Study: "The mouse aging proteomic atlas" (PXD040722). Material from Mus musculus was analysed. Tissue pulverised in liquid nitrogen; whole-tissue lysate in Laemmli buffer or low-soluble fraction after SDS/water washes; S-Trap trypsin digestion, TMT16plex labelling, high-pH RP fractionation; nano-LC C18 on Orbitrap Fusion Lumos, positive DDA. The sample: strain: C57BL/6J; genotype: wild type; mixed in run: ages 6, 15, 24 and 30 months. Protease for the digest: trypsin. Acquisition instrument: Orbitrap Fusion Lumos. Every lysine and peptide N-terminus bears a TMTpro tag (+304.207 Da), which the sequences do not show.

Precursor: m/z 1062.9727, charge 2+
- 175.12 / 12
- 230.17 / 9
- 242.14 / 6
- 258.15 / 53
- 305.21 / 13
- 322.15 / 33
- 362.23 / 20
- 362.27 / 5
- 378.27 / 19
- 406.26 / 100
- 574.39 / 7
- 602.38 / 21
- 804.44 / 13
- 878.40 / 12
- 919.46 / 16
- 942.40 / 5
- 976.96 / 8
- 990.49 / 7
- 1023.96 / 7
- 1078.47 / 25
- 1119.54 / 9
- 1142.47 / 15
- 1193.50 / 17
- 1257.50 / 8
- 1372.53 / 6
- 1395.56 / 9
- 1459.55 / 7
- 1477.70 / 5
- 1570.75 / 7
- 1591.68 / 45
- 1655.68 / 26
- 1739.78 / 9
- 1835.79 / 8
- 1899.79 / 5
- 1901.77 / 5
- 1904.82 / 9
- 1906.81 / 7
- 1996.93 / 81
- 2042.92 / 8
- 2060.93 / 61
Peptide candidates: {"TPVSDDAESTSM(ox)FDM(ox)R": 0.99}
PTMs: oxidation on M12 and oxidation on M15
Intensity explained: 50%
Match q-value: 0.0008
Order not shown by the fragments: P2-V3, S4-D5, A7-E8, S9-D14
Fragment matches:
- 175.12 / 12 <y1>
- 230.17 / 9 <unknown>
- 242.14 / 6 <unknown>
- 258.15 / 53 <y2-64>
- 305.21 / 13 <whole tag>
- 322.15 / 33 <y2>
- 362.23 / 20 <unknown>
- 362.27 / 5 <unknown>
- 378.27 / 19 <a1>
- 406.26 / 100 <b1>
- 574.39 / 7 <a3>
- 602.38 / 21 <b3>
- 804.44 / 13 <b5>
- 878.40 / 12 <unknown>
- 919.46 / 16 <b6>
- 942.40 / 5 <y8-64>
- 976.96 / 8 <unknown>
- 990.49 / 7 <unknown>
- 1023.96 / 7 <unknown>
- 1078.47 / 25 <unknown>
- 1119.54 / 9 <b8>
- 1142.47 / 15 <y10-64>
- 1193.50 / 17 <unknown>
- 1257.50 / 8 <y11-64>
- 1372.53 / 6 <y12-64>
- 1395.56 / 9 <unknown>
- 1459.55 / 7 <y13-64>
- 1477.70 / 5 <unknown>
- 1570.75 / 7 <unknown>
- 1591.68 / 45 <unknown>
- 1655.68 / 26 <y15-64>
- 1739.78 / 9 <b14-64>
- 1835.79 / 8 <unknown>
- 1899.79 / 5 <unknown>
- 1901.77 / 5 <unknown>
- 1904.82 / 9 <unknown>
- 1906.81 / 7 <unknown>
- 1996.93 / 81 <unknown>
- 2042.92 / 8 <unknown>
- 2060.93 / 61 <unknown>